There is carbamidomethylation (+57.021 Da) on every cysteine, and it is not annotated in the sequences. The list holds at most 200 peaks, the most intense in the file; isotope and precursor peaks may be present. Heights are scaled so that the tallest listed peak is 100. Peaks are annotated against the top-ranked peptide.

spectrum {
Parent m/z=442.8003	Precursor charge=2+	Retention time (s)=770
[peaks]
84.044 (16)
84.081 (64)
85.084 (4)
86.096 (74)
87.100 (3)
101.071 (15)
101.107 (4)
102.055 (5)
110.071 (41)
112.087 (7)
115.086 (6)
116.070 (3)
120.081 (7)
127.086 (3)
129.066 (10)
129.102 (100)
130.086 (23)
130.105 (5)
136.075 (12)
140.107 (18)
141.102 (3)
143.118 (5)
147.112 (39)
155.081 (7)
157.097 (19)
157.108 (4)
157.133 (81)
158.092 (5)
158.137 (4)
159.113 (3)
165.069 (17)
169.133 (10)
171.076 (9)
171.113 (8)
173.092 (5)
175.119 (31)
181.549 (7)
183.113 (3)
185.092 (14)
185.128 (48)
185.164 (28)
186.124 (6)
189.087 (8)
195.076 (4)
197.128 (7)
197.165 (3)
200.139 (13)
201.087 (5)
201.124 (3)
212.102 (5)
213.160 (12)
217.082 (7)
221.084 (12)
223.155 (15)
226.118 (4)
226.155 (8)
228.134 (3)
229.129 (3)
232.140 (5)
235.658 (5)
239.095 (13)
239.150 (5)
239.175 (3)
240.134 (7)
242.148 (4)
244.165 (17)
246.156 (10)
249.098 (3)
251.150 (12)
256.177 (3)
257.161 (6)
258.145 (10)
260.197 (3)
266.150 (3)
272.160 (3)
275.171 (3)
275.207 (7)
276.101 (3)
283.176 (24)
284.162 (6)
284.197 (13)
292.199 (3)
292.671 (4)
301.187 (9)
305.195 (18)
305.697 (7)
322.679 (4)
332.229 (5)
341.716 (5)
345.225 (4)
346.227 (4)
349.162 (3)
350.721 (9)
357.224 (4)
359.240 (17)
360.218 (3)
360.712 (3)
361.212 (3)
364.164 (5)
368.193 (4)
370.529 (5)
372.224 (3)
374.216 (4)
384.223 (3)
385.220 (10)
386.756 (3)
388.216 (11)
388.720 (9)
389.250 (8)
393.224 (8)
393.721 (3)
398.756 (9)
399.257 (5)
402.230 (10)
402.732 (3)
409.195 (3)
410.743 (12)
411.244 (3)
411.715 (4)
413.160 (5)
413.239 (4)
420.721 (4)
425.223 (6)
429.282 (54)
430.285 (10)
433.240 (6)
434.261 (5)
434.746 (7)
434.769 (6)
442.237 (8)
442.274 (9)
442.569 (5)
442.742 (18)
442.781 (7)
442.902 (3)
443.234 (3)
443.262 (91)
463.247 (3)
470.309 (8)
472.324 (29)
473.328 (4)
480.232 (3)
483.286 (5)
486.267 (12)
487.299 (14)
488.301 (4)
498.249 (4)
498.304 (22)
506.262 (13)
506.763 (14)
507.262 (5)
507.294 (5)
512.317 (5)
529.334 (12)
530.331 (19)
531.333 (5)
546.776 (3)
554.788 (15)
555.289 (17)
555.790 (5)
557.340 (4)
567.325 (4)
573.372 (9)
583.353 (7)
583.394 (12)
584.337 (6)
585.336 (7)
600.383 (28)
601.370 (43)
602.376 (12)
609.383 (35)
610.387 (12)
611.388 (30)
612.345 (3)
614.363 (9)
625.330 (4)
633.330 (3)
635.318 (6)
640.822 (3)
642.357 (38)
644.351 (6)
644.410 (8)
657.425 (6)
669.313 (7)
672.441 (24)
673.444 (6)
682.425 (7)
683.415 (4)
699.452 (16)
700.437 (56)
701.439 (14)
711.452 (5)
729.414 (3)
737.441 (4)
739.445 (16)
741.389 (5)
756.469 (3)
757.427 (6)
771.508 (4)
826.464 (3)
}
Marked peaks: 84.081 immonium K-NH3; 85.084 immonium K-NH3 13C; 86.096 immonium L/I; 87.100 immonium L/I 13C; 101.107 immonium K; 129.102 y1-H2O; 130.086 y1-NH3; 130.105 y1-H2O 13C; 147.112 y1; 185.164 a2; 213.160 b2; 275.207 y2; 332.229 y3; 372.224 y4-NH3; 389.250 y4; 573.372 y5; 672.441 y6; 673.444 y6 13C; 771.508 y7
Best match: LVVK(prop)GGKK (possible, 40%)
Precursor neutral mass: 883.586 Da

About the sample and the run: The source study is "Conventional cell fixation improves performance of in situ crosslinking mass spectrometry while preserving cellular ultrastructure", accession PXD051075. The study's record names Escherichia coli and Homo sapiens. The sample: strain: A549; material: cells; treatment: no fixation; dose: 1 mM labeling reagent; time: 30 min labeling; medium: Ham's F-12K with 10% FBS. The proteins had been digested by trypsin. Fragment spectra were generated by HCD and measured on Orbitrap Eclipse.